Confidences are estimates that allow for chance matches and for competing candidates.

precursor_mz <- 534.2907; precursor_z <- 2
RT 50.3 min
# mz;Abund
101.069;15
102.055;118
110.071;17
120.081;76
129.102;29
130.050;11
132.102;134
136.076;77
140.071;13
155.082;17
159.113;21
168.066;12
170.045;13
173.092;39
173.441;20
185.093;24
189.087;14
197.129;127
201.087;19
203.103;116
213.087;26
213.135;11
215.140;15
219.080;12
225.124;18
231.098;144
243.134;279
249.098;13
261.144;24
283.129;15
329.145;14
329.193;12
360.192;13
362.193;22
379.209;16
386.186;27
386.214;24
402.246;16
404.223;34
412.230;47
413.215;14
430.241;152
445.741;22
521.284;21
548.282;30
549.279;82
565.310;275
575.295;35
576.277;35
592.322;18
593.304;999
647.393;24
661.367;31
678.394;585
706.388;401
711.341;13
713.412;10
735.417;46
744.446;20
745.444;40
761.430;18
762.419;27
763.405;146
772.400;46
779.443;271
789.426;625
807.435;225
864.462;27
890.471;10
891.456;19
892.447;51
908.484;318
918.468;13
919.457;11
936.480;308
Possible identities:
1) RTATYITEL (0.99)
Mods: none; Precursor error: +0.9 ppm; Explained intensity: 83%; Bonds covered: 6 of 8; Protein: Aurora kinase A (AURKA, O14965); Order not shown by the fragments: R1-A3
Annotated peaks: 132.102 (y1), 261.144 (y2), 362.193 (y3), 329.193 (b3), 430.241 (b4), 593.304 (b5), 706.388 (b6), 807.435 (b7), 404.223 (b7²⁺), 936.480 (b8), 243.134 (y2-H2O), 412.230 (b4-H2O), 413.215 (b4-NH3), 575.295 (b5-H2O), 576.277 (b5-NH3), 789.426 (b7-H2O), 918.468 (b8-H2O), 919.457 (b8-NH3), 402.246 (a4), 565.310 (a5), 678.394 (a6), 779.443 (a7), 908.484 (a8), 155.082 (int TA-H2O), 173.092 (int TA), 197.129 (int IT-H2O), 203.103 (int TE-CO), 213.087 (int TE-H2O), 215.140 (int IT), 231.098 (int TE), 102.055 (imm E), 136.076 (imm Y)

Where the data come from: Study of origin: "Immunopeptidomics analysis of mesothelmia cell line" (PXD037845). Species of origin: Homo sapiens. Protease digestion: not performed. Acquired on Orbitrap Fusion.